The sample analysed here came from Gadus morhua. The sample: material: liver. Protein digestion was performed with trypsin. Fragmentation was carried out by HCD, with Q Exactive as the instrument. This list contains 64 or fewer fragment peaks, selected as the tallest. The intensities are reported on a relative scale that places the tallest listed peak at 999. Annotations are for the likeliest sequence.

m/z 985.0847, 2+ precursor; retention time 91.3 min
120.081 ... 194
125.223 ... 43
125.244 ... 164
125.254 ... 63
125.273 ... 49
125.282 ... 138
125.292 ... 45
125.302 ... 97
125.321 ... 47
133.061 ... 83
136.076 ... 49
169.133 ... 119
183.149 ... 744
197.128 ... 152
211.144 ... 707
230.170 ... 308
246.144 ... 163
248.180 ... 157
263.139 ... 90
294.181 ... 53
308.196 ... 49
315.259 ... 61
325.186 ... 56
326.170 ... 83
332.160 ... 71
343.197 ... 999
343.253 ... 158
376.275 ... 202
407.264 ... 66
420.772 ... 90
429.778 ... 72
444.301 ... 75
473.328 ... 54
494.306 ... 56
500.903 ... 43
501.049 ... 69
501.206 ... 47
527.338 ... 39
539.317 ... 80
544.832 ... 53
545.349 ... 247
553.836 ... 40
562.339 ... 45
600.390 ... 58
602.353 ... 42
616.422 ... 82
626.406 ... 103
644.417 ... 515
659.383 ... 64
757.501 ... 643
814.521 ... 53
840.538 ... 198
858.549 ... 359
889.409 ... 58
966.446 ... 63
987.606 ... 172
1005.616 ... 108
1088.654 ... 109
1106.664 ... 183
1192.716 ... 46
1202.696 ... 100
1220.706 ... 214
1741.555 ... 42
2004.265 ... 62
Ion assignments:
120.081 imm. F
133.061 y1+
169.133 int PV-CO
183.149 int PL-CO
197.128 int PV
211.144 int PL
230.170 whole tag
246.144 y2+
294.181 int PVP
308.196 int PLP
315.259 a1+
325.186 y3-H2O+
326.170 y3-NH3+
343.197 y3+
343.253 b1+
407.264 int PLPV
444.301 b2+
527.338 b3-H2O+
539.317 y5+
545.349 b3+
616.422 a4+
626.406 b4-H2O+
644.417 b4+
757.501 b5+
840.538 b6-H2O+
858.549 b6+
987.606 b7-H2O+
1005.616 b7+
1088.654 b8-H2O+
1106.664 b8+
1192.716 a9+
1202.696 b9-H2O+
1220.706 b9+
First choice: [+229.1629]-ITTVITFTNPLPVPLN (almost certain, 99%)
Modified residues: a TMT 6/10/11-plex tag on the N-terminus
Precursor error: +2.5 ppm
Bonds covered: 13 of 15
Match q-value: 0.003
Order not fixed by the main ion series: P10-L11, P12-V13